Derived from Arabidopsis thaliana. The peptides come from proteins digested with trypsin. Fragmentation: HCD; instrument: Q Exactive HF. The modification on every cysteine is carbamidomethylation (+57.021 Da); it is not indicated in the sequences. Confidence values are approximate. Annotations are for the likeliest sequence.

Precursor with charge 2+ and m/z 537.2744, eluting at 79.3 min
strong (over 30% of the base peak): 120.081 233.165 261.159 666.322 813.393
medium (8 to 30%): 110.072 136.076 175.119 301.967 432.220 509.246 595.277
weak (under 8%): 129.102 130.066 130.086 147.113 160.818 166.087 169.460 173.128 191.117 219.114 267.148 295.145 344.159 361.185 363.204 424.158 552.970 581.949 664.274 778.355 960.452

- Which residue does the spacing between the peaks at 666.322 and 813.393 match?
  Here the gap is 147.071, a match for phenylalanine (F) with its residue mass of 147.068.

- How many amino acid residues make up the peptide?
  Peptide length = 9 residues.

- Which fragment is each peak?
  imm F: 120.08
imm Y: 136.08
y1: 175.12
FA-CO internal: 191.12
FA internal: 219.11
a2: 233.17
b2: 261.16
FF-CO internal: 267.15
FF internal: 295.15
y3-NH3: 344.16
y3: 361.19
y4: 432.22
y5: 595.28
y6: 666.32
y7: 813.39
y8: 960.45

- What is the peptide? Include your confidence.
  LFFAYAADR
P(correct): 99%